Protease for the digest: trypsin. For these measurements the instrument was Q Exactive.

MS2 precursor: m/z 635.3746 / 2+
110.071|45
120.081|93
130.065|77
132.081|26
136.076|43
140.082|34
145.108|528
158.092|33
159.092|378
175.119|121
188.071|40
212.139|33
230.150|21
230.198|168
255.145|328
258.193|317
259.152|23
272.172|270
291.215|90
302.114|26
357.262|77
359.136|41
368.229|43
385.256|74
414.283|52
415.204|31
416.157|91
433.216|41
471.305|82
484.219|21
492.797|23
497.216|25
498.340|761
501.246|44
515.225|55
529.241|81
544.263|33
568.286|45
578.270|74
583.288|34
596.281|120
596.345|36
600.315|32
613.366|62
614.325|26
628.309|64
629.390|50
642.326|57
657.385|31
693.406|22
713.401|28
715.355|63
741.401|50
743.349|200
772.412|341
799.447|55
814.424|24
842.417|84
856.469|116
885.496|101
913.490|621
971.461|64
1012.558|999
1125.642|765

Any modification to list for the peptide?
Yes, specifically an iTRAQ 4-plex tag on the N-terminus.

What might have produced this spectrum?
(+144.10)-IVGGWDLLPR
Match confidence: 99%

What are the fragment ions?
{"1012.558": "y9", "498.340": "y4", "913.490": "y8", "145.108": "tag ion", "159.092": "Imm-W", "772.412": "b6", "255.145": "y2-17", "258.193": "b1", "272.172": "y2", "230.198": "a1", "175.119": "y1", "856.469": "y7", "885.496": "b7", "416.157": "GGWD internal", "471.305": "b4", "357.262": "b2", "385.256": "y3", "613.366": "y5", "799.447": "y6", "414.283": "b3", "629.390": "a5", "368.229": "y3-17", "359.136": "GWD internal", "596.345": "y5-17", "158.092": "y1-17", "657.385": "b5", "302.114": "WD internal"}

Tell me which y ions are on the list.
y1, y2, y3, y4, y5, y6, y7, y8 and y9.